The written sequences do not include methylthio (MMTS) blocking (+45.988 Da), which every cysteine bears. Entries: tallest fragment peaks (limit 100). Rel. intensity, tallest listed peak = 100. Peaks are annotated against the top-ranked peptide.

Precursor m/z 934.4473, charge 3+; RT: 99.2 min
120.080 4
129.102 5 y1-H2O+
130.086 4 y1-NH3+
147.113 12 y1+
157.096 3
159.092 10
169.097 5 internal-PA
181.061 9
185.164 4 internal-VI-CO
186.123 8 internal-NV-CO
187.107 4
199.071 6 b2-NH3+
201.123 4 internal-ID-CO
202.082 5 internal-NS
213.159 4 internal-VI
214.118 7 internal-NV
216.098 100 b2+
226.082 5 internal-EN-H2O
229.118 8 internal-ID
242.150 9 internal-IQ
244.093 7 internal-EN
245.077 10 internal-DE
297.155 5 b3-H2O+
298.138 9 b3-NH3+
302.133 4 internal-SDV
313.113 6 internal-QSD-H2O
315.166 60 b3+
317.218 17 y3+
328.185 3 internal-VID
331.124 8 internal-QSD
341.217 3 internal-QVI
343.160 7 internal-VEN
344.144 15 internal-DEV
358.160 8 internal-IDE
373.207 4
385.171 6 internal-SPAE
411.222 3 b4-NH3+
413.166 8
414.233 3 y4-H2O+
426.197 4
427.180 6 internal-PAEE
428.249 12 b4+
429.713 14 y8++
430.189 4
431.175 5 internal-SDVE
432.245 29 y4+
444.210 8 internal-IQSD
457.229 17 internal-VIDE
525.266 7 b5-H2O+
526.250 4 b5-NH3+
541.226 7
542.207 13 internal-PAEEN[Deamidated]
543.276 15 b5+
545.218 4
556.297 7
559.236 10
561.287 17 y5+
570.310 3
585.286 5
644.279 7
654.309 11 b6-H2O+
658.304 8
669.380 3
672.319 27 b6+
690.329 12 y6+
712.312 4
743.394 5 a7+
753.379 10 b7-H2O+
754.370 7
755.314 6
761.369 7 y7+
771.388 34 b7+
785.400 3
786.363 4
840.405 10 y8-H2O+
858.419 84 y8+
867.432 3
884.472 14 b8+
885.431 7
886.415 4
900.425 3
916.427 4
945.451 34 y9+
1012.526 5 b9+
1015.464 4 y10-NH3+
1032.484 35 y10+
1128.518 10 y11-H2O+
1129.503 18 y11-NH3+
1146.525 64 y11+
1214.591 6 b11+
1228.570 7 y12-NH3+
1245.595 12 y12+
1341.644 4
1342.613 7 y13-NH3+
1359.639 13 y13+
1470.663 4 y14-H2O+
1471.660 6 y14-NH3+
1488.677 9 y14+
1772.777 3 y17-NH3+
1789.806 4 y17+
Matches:
1. SQVIDEVIQSDVENVNSSPAEEN[Deamidated]GLK (0.99)
Molecular formula: C116H189N31O49
Precursor error: -1.8 ppm
Bond coverage: 22 of 25
Precursor neutral mass: 2800.320 Da

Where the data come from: Species: Marchantia polymorpha. Proteolysis: trypsin. Precursors were fragmented using HCD; instrument: Orbitrap Exploris 480.